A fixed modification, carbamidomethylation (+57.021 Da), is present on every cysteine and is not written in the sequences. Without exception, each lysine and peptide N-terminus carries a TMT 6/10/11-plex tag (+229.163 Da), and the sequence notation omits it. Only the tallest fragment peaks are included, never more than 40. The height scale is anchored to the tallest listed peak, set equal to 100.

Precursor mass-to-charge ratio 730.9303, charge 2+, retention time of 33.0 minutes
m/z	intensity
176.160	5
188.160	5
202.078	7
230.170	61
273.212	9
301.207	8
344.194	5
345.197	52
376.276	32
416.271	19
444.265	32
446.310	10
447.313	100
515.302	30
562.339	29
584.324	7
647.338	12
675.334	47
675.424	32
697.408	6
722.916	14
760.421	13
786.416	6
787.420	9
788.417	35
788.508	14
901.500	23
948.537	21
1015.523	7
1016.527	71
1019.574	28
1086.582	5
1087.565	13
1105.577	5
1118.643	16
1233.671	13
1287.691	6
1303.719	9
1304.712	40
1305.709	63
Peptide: ALNEEWIK
Confidence in the match: strong
Formula: C62[13C]8H111N13[15N]2O18; Calculated mass: 1459.8441 Da; Precursor mass error: +1.4 ppm; Order not shown by the fragments: L2-E5, W6-I7
Annotation:
| m/z | ion |
|---|---|
| 230.170 | intact tag |
| 273.212 | a1 |
| 301.207 | b1 |
| 376.276 | y1 |
| 786.416 | b5 |

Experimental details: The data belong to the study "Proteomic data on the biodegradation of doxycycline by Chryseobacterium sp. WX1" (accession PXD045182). The sample material stems from Chryseobacterium sp. P567. The sample: strain: WX1; material: cells; time: 24 h; medium: doxycycline degradation medium. The enzyme used for digestion was trypsin. Measured on Orbitrap Exploris 480 (HCD).